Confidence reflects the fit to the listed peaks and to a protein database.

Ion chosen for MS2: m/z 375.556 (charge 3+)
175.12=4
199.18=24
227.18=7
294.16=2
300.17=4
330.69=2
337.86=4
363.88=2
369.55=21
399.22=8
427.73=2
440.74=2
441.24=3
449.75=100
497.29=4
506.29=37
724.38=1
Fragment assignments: 175.12 [y1], 330.69 [y5++], 399.22 [y6++], 449.75 [y7++], 300.17 [y7+++], 506.29 [y8++], 337.86 [y8+++], 227.18 [b2], 440.74 [y7-H2O++], 441.24 [y7-NH3++], 497.29 [y8-H2O++], 199.18 [a2], 369.55 [p-H2O+++]
Call: LLTHRTLDR - 99%
Chemical formula: C48H85N17O14; Calculated monoisotopic mass: 1123.6462 Da; Share of listed intensity explained: 97%; Backbone bonds with an ion: 5 of 8

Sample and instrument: Experimental condition: run type: standard. Precursors were fragmented using HCD. These are synthetic peptides, not a digest.